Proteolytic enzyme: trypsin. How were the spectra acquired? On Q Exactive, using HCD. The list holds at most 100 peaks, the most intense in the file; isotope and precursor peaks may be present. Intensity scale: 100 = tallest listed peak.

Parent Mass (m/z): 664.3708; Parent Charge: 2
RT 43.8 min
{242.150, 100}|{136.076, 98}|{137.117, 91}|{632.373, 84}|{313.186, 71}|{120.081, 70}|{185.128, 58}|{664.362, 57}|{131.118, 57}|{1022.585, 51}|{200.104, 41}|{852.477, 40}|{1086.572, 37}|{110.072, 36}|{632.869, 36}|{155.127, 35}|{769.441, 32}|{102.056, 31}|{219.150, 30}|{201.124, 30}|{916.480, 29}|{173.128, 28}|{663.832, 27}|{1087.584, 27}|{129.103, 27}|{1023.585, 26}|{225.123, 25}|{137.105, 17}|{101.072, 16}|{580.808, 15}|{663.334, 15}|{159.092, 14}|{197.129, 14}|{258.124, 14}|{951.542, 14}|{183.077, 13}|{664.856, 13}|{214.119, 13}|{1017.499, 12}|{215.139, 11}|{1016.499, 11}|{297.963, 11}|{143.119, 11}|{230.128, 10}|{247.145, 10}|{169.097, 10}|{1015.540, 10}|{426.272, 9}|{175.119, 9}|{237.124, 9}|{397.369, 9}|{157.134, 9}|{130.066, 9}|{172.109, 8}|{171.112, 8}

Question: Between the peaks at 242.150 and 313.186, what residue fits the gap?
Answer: The spacing comes out at 71.036. That corresponds to alanine (A), residue mass 71.037.

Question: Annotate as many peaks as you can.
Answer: 185.128 y1, 426.272 y3, 769.441 y6, 916.480 y7, 1086.572 y9, 242.150 b2, 313.186 b3, 1015.540 b9, 852.477 y7-64, 1022.585 y9-64, 225.123 b2-17, 101.072 immonium Q, 102.056 immonium E, 1023.585 y9-64+i, 1087.584 y9+i

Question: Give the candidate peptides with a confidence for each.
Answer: LQAVM(ox)ETLLQR(+10)
Match confidence: 0.99
Alternative assignments: none in contention

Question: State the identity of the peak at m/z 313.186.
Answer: The peak at m/z 313.186 is assigned to b3, which represents the first 3 residues (LQA), charge 1+.

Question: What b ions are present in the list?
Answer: b2, b3 and b9.